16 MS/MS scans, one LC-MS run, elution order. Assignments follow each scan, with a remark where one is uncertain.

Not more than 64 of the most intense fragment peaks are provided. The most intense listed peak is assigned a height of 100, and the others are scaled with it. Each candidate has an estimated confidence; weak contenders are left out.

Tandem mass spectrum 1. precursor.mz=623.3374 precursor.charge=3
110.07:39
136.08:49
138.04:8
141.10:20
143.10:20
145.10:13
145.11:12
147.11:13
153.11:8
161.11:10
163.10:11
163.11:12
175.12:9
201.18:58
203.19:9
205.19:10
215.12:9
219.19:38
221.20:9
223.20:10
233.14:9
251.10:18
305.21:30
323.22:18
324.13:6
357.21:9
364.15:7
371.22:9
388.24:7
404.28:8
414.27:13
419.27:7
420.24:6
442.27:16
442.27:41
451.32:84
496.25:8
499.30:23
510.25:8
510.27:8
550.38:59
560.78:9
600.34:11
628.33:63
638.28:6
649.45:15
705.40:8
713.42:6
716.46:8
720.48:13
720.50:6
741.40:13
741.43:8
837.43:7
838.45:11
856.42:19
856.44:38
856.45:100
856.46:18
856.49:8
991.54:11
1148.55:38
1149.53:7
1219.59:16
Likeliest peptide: [+304.2054]-HGEIDYEAVVK[+304.2054] 0.99
Chemical formula: C70[13C]14H134N20[15N]2O25; Intensity explained: 51%; Bond coverage: 10 of 10; Neutral mass: 1866.990 Da; Residues the ladder does not order: none
What each peak is: 110.07: Imm-H, 136.08: Imm-Y, 305.21: tag ion, 371.22: b4++, 414.27: a1, 442.27: b1, 451.32: y1, 499.30: b2, 510.25: b6++, 550.38: y2, 600.34: a3, 628.33: b3, 649.45: y3, 720.50: y4, 838.45: b5-H2O, 856.45: b5, 1148.55: b7, 1219.59: b8

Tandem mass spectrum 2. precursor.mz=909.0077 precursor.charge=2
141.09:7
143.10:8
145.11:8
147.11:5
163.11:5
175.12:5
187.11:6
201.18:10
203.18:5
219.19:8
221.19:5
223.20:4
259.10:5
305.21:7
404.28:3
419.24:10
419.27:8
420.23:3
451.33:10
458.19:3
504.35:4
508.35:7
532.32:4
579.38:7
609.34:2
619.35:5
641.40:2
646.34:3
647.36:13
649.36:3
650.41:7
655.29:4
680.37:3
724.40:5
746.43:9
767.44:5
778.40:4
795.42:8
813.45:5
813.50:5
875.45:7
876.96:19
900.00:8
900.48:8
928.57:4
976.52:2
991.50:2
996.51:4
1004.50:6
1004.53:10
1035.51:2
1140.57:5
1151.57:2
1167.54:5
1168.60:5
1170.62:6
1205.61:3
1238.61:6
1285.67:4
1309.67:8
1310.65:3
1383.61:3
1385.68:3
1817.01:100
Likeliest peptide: [+304.2054]-NLDVEEYAAGK[+304.2054] 0.99
Chemical formula: C66[13C]14H129N19[15N]2O26; Intensity explained: 25%; Bond coverage: 8 of 10; Neutral mass: 1816.001 Da; Residues the ladder does not order: N1-L2
What each peak is: 305.21: tag ion, 451.33: y1, 504.35: a2, 508.35: y2, 579.38: y3, 647.36: b3, 650.41: y4, 746.43: b4, 900.00: p-H2O++, 900.48: p-NH3++, 1004.53: b6, 1170.62: y8, 1238.61: b8, 1285.67: y9, 1309.67: b9

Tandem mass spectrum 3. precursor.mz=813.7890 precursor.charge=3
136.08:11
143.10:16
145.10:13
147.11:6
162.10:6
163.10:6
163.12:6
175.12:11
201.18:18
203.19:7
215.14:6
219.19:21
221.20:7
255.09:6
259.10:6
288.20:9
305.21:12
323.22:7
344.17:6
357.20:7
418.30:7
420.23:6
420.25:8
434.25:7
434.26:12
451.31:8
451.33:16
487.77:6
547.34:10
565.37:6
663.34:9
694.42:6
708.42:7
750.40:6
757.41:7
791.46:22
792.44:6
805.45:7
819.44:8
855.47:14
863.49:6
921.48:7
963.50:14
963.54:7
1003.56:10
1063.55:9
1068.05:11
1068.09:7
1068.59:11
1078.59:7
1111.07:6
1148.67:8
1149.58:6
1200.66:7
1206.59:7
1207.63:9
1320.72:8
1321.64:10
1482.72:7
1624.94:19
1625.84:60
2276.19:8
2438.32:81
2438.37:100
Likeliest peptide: [+304.2054]-ELVSSDALENEREVLK[+304.2054] 0.65; else [+304.2054]-ELVC[+57.0215]GHGERPVLRISRTR 0.10
Neutral mass: 2438.345 Da
What each peak is for the first candidate: 305.21: tag ion, 434.26: b1, 451.31: y1, 547.34: b2, 708.42: y9-H2O++, 1003.56: y15++, 1320.72: y8

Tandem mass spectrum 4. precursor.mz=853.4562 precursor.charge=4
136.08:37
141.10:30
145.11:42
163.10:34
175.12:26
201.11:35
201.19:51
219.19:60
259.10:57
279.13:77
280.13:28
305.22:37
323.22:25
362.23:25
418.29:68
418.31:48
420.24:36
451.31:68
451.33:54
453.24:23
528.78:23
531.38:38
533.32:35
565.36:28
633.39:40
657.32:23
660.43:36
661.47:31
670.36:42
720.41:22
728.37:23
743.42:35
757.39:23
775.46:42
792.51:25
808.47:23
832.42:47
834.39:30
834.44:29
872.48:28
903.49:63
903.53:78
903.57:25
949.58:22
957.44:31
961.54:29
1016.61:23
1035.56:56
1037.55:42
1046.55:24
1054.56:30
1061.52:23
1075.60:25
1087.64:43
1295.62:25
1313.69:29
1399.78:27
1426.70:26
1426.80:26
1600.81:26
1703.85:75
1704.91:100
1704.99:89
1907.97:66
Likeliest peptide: [+304.2054]-ILEDQIAESGEQSTSVK[+304.2054]DEYEK[+304.2054] 0.90
Chemical formula: C126[13C]21H240N35[15N]3O53; Intensity explained: 28%; Bond coverage: 13 of 21; Neutral mass: 3409.796 Da; Residues the ladder does not order: E8-S9, G10-E11, Q12-S13, T14-D18, Y20-E21
What each peak is: 136.08: Imm-Y, 305.22: tag ion, 418.31: b1, 451.33: y1, 531.38: b2, 660.43: b3, 743.42: y3, 775.46: b4, 872.48: y4, 903.53: b5, 961.54: y11++, 1016.61: b6, 1054.56: y13++, 1087.64: b7, 1600.81: b12-NH3, 1704.91: b13

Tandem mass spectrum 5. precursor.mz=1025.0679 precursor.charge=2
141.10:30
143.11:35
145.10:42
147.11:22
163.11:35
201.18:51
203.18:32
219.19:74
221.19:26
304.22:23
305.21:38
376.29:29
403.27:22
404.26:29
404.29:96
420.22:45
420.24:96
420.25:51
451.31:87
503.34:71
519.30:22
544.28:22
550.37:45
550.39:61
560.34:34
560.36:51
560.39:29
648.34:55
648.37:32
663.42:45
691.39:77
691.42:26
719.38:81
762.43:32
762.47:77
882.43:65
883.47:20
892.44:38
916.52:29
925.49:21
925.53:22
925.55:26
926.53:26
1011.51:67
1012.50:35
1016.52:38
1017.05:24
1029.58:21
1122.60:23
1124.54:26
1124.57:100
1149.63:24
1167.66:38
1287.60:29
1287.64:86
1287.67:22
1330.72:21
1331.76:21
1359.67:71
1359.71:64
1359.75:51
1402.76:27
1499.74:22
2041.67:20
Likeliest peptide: [+304.2054]-DVEAYELYPDVK[+304.2054] 0.99
Chemical formula: C80[13C]14H145N19[15N]2O29; Intensity explained: 36%; Bond coverage: 9 of 11; Neutral mass: 2048.121 Da; Residues the ladder does not order: E3-A4, P9-D10
What each peak is: 305.21: tag ion, 420.24: b1, 451.31: y1, 519.30: b2, 550.39: y2, 691.39: a4, 719.38: b4, 762.47: y4, 925.53: y5, 926.53: y5 M+1, 1011.51: b6, 1016.52: p-NH3++, 1124.57: b7, 1149.63: y7-H2O, 1167.66: y7, 1287.64: b8, 1330.72: y8, 1499.74: b10

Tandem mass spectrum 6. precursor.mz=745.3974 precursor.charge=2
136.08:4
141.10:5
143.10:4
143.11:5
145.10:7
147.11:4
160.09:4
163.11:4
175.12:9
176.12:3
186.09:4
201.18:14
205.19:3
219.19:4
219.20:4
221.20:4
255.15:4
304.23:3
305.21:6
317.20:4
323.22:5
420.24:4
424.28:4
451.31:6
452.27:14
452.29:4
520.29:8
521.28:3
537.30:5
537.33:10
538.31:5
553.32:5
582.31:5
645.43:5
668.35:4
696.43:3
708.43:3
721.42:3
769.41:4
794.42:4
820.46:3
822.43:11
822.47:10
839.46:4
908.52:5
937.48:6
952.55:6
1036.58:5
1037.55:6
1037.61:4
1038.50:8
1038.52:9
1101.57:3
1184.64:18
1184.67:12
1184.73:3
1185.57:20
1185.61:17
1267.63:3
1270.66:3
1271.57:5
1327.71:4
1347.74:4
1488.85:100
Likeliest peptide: [+304.2054]-FTDTANFTLR 0.99
Chemical formula: C60[13C]7H104N17[15N]O20; Intensity explained: 19%; Bond coverage: 6 of 9; Neutral mass: 1488.780 Da; Residues the ladder does not order: A5-F7, T8-L9
What each peak is: 175.12: y1, 305.21: tag ion, 424.28: a1, 452.27: b1, 668.35: b3, 769.41: b4, 822.43: y7, 937.48: y8, 1038.52: y9, 1101.57: b7, 1185.57: b8-NH3

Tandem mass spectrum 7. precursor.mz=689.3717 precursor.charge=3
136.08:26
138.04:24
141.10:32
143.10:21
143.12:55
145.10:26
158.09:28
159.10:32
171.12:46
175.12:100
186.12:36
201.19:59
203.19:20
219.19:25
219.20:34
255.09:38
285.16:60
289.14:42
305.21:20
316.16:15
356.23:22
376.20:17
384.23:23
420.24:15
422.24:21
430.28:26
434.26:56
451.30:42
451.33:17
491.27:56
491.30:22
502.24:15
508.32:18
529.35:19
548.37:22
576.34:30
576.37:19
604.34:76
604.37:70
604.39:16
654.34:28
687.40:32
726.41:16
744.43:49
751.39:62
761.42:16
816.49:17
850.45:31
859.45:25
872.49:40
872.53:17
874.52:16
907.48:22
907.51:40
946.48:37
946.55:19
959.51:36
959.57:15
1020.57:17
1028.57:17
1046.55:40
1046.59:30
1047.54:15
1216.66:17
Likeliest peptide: [+304.2054]-EGLM[+15.9949]VGISSGANTVAALR 0.99
Chemical formula: C80[13C]7H152N25[15N]O29S; Intensity explained: 35%; Bond coverage: 13 of 17; Neutral mass: 2065.093 Da; Residues the ladder does not order: G10-A11, N12-T13, A15-L17
What each peak is: 158.09: y1-NH3, 175.12: y1, 305.21: tag ion, 430.28: y4, 434.26: b1, 491.27: b2, 529.35: y5, 576.37: a3, 604.37: b3, 744.43: y7, 751.39: b4, 850.45: b5, 872.49: y9, 907.48: b6, 959.51: y10, 1020.57: b7, 1046.55: y11, 1216.66: y13

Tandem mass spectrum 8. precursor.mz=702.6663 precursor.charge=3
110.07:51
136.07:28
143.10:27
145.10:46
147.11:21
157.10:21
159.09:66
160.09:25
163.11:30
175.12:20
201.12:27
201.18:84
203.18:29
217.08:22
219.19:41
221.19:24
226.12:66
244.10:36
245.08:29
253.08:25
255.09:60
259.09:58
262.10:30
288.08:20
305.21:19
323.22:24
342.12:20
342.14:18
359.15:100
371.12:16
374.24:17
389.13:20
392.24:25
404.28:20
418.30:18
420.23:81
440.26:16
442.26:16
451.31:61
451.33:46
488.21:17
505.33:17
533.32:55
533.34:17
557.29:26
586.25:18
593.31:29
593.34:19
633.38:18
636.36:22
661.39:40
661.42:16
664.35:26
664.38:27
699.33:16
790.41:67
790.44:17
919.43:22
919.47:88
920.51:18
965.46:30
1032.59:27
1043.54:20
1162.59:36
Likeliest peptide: [+304.2054]-DLQEEITDGDVEVPQD 0.90
Chemical formula: C81[13C]7H140N21[15N]O37; Intensity explained: 30%; Bond coverage: 7 of 15; Neutral mass: 2104.977 Da; Residues the ladder does not order: I6-V13, Q15-D16
What each peak is: 244.10: y2-H2O, 245.08: y2-NH3, 262.10: y2, 288.08: int(DGD), 359.15: y3, 389.13: int(TDGD), 392.24: a1, 420.23: b1, 505.33: a2, 533.32: b2, 633.38: a3, 661.39: b3, 790.41: b4, 919.47: b5

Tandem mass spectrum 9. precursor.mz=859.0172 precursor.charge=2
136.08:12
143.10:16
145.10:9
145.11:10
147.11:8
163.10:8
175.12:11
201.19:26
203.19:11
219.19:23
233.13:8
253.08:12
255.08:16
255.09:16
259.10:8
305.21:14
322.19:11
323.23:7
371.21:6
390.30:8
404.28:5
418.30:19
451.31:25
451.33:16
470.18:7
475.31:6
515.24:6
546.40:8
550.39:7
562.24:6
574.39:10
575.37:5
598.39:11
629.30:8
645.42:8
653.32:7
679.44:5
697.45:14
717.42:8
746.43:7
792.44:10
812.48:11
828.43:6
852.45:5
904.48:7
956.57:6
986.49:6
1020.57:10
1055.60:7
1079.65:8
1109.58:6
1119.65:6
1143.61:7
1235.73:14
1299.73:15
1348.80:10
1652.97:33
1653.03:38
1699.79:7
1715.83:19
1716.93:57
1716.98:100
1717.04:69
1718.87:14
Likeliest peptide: [+304.2054]-IGVAM[+15.9949]LDVFK[+304.2054] 0.90
Chemical formula: C65[13C]14H133N17[15N]2O20S; Intensity explained: 19%; Bond coverage: 7 of 9; Neutral mass: 1716.020 Da; Residues the ladder does not order: M5-L6, F9-K10
What each peak is: 305.21: tag ion, 390.30: a1, 418.30: b1, 475.31: b2, 546.40: a3, 574.39: b3, 598.39: y2, 645.42: b4, 697.45: y3, 812.48: y4, 956.57: b7-CH4SO, 1020.57: b7, 1079.65: y7-CH4SO, 1119.65: b8, 1235.73: y9-CH4SO, 1299.73: y9

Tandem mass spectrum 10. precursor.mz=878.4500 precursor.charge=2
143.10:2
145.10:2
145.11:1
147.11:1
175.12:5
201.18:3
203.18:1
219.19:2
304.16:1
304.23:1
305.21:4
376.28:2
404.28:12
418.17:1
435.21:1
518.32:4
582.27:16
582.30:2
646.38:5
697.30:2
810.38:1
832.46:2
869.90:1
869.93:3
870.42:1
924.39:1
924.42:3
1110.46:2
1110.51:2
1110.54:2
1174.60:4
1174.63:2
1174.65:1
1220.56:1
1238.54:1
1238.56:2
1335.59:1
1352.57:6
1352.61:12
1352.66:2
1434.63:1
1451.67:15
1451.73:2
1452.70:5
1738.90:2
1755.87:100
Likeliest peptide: [+304.2054]-VNQWNLDFMER 0.99
Chemical formula: C71[13C]7H118N21[15N]O22S; Intensity explained: 75%; Bond coverage: 10 of 10; Neutral mass: 1754.885 Da; Residues the ladder does not order: none
What each peak is: 175.12: y1, 304.16: y2, 376.28: a1, 404.28: b1, 418.17: y3-NH3, 435.21: y3, 518.32: b2, 582.27: y4, 646.38: b3, 697.30: y5, 810.38: y6, 832.46: b4, 869.93: p-NH3++, 924.42: y7, 1110.51: y8, 1174.63: b7, 1220.56: y9-H2O, 1238.56: y9, 1335.59: y10-NH3, 1352.61: y10, 1452.70: b9, 1755.87: p

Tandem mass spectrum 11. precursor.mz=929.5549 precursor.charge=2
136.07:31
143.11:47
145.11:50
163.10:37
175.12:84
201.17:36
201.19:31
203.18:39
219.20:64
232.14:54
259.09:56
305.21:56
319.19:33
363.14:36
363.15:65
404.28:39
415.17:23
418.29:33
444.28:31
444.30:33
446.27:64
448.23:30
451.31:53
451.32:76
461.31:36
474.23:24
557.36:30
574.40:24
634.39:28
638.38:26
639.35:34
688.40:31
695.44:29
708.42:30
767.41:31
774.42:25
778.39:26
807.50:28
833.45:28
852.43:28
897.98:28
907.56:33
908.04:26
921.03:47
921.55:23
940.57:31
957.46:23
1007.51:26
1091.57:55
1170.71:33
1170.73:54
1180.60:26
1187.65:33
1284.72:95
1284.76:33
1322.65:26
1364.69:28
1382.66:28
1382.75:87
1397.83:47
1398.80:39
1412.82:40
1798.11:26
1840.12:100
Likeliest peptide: [+304.2054]-RIPTVVAEIETAVR 0.90
Chemical formula: C75[13C]7H144N23[15N]O24; Intensity explained: 22%; Bond coverage: 6 of 13; Neutral mass: 1857.095 Da; Residues the ladder does not order: T4-E8, I9-E10, T11-V13
What each peak is: 175.12: y1, 305.21: tag ion, 446.27: y4, 461.31: b1, 557.36: b2-NH3, 574.40: b2, 688.40: y6, 921.03: p-NH3++, 1170.71: b8, 1187.65: y11, 1284.72: y12, 1412.82: b10

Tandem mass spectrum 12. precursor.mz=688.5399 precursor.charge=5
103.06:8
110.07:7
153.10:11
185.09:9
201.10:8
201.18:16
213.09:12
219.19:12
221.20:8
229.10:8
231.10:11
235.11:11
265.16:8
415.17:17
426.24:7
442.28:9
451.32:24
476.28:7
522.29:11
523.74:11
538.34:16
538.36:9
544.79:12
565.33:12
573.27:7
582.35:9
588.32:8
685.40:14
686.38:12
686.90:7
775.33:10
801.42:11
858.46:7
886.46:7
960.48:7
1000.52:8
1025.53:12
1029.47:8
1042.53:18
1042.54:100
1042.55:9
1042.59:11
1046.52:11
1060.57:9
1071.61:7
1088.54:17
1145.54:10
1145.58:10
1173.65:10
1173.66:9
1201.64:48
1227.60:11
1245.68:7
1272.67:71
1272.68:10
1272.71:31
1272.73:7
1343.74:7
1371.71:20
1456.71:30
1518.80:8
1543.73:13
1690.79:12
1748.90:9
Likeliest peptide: [+304.2054]-ERPNEGTLAVFTEFSPMADPSFEPGRPR 0.90
Chemical formula: C145[13C]7H232N41[15N]O47S; Intensity explained: 38%; Bond coverage: 11 of 27; Neutral mass: 3437.663 Da; Residues the ladder does not order: E1-T7, T12-E13, P16-D19, P20-S21, F22-E23, P24-R28
What each peak is: 544.79: b7++, 565.33: y5-NH3, 582.35: y5, 686.38: b10++, 801.42: b12-H2O++, 858.46: y7, 1025.53: y9-NH3, 1042.54: y9, 1060.57: a7, 1088.54: b7, 1173.65: a8, 1201.64: b8, 1272.68: b9, 1456.71: y13, 1518.80: b11, 1543.73: y14, 1690.79: y15, 1748.90: b13

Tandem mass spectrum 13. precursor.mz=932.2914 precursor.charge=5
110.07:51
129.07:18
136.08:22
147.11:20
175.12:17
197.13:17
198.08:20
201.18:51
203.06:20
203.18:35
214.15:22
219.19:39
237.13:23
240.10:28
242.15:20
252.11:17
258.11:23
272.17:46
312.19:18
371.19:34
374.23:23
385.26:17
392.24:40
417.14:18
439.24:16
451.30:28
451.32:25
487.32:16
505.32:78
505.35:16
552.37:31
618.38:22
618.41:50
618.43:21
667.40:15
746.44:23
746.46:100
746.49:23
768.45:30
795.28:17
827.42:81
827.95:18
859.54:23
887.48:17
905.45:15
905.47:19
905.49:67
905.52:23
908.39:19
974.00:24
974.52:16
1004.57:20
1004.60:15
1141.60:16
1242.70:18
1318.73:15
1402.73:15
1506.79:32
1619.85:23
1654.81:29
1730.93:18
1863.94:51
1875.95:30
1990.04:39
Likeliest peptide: [+304.2054]-SLLQIGGGENEHNPLTMSDEQILEQIYTTHVHTDTK[+304.2054] 0.90
Chemical formula: C187[13C]14H322N54[15N]2O68S; Intensity explained: 60%; Bond coverage: 19 of 35; Neutral mass: 4656.421 Da; Residues the ladder does not order: G6-E11, H12-N13, P14-L15, T16-I22, L23-Q25, Y27-T28
What each peak is: 110.07: Imm-H, 136.08: Imm-Y, 203.06: int(SD), 214.15: int(LQ-CO), 237.13: int(HV), 242.15: int(LQ), 258.11: int(EQ), 312.19: int(PLT), 371.19: int(EQI), 392.24: b1, 451.32: y1, 487.32: b2-H2O, 505.32: b2, 552.37: y2, 618.41: b3, 667.40: y3, 746.46: b4, 768.45: y4, 827.42: b13++, 859.54: b5, 887.48: y5-H2O, 905.49: y5, 974.00: b16-H2O++, 974.52: b16-NH3++, 1004.57: y6, 1141.60: y7, 1242.70: y8, 1402.73: b11, 1506.79: y10, 1619.85: y11, 1730.93: y12-NH3, 1863.94: b15, 1990.04: y14

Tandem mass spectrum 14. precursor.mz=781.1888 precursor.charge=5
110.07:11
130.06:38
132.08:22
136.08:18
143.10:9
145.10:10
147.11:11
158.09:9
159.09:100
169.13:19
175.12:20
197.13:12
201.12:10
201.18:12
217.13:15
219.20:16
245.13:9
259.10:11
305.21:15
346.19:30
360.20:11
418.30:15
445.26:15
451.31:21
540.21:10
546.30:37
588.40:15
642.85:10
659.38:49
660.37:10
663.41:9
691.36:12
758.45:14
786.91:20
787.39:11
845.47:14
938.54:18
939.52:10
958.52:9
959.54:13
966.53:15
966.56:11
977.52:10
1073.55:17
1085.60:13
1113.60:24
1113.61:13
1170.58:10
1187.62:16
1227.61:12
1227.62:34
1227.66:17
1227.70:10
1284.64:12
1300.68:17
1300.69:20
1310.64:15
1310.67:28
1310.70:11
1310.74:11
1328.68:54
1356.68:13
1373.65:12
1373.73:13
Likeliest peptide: [+304.2054]-YRPSSAFNTPFWTTNSGNPVWNNNSVLTVGNR 0.90
Chemical formula: C167[13C]7H257N50[15N]O52; Intensity explained: 57%; Bond coverage: 14 of 31; Neutral mass: 3900.908 Da; Residues the ladder does not order: Y1-A6, P10-F11, W12-W21, G30-N31
What each peak is: 136.08: Imm-Y, 158.09: y1-NH3, 159.09: Imm-W, 169.13: int(PV-CO), 175.12: y1, 197.13: int(PV), 201.12: int(TV), 217.13: int(PF-CO), 245.13: int(PF), 305.21: tag ion, 346.19: y3, 445.26: y4, 546.30: y5, 659.38: y6, 758.45: y7, 786.91: b11++, 845.47: y8, 938.54: a6, 959.54: y9, 966.53: b6, 1085.60: a7, 1113.60: b7, 1170.58: y11-NH3, 1187.62: y11, 1227.66: b8, 1300.69: a9, 1310.67: b9-H2O, 1328.68: b9, 1356.68: y12-NH3

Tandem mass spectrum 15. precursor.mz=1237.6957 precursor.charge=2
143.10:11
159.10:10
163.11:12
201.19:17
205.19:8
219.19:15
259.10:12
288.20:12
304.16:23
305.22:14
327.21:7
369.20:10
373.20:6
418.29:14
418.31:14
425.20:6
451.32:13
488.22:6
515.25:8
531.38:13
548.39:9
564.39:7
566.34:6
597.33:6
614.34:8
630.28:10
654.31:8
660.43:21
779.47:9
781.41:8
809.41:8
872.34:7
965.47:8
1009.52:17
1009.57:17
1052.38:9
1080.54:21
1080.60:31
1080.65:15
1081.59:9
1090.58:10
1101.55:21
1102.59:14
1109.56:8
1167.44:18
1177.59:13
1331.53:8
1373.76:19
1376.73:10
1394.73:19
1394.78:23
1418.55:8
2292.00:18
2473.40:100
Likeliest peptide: [+304.2054]-ILESFDAPPVPNFEYK[+304.2054] 0.90
Chemical formula: C103[13C]14H176N24[15N]2O32; Intensity explained: 22%; Bond coverage: 7 of 15; Neutral mass: 2473.377 Da; Residues the ladder does not order: S4-D6, P8-V10, P11-Y15
What each peak is: 418.29: b1, 451.32: y1, 488.22: int(PNFE), 531.38: b2, 660.43: b3, 1009.57: b6, 1080.60: b7, 1373.76: b10, 1376.73: y9-H2O, 1394.78: y9

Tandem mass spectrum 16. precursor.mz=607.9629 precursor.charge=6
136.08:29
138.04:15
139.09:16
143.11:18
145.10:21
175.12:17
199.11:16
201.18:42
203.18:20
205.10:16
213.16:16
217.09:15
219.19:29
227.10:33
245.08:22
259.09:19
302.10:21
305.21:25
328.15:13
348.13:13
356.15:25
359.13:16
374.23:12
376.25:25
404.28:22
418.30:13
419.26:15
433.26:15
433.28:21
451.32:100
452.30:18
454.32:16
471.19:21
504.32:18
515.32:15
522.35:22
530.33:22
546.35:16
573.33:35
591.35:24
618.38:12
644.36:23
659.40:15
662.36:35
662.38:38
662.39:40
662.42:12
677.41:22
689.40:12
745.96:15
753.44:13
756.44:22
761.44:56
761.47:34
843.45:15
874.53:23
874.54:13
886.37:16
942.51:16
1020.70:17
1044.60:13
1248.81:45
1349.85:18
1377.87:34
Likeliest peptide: [+304.2054]-AGASAVLVADDIDENLITMDTPEEDGSSAK[+304.2054] 0.90
Chemical formula: C139[13C]14H252N38[15N]2O59S; Intensity explained: 28%; Bond coverage: 8 of 29; Neutral mass: 3641.734 Da; Residues the ladder does not order: G2-S4, V8-D25, G26-S28
What each peak is: 302.10: int(ADD), 305.21: tag ion, 376.25: b1, 451.32: y1, 522.35: y2, 573.33: b4-H2O, 591.35: b4, 644.36: b5-H2O, 662.38: b5, 753.44: y5, 761.44: b6, 874.53: b7

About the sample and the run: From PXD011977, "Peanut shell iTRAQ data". This one is from Arachis hypogaea. Experimental condition: run type: fraction series; material: shell; extract: high-pH reversed-phase peptide fraction; itraq channels: mixed treatment conditions. Enzymatic digestion was performed using trypsin. Acquired on TripleTOF 5600.